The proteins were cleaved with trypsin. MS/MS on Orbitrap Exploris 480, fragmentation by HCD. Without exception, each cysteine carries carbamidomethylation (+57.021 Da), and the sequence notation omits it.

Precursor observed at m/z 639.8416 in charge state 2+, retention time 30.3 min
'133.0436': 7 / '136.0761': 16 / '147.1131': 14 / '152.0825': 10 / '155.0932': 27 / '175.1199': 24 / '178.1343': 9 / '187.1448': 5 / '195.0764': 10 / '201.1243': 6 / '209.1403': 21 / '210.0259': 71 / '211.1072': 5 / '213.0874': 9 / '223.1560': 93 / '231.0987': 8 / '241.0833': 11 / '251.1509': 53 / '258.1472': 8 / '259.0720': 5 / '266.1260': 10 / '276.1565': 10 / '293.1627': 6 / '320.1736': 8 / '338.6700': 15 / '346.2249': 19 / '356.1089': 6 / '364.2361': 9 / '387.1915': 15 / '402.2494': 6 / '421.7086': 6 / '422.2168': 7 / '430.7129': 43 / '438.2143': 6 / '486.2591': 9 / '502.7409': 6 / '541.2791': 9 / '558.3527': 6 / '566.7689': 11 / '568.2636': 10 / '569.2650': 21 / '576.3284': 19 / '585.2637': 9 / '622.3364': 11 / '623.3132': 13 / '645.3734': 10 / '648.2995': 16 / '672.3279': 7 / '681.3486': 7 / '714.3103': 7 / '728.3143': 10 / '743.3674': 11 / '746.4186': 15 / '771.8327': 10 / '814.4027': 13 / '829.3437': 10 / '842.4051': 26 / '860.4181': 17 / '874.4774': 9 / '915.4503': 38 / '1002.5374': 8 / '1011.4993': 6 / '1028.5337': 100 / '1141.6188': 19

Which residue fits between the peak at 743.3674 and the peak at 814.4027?
The residue mass of alanine (A) is 71.0371, which matches the gap of 71.0353.

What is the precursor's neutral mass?
The m/z less the proton mass (1.00728), all multiplied by 2, is 1277.669 Da.

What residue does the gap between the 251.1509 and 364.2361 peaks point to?
Gap of 113.0852 observed, consistent with residue mass 113.0841 for leucine or isoleucine (L/I).

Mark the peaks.
175.1199,y1 +R
672.3279,y5
743.3674,y6 +A
814.4027,y7 +A
915.4503,y8 +T
1028.5337,y9 +I
1141.6188,y10 +I
251.1509,b2 +HI
364.2361,b3 +I
1011.4993,y9-NH3
346.2249,b3-H2O
223.1560,a2
133.0436,imm. C(cam)

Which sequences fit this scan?
HIITAAHCVTR (near certain)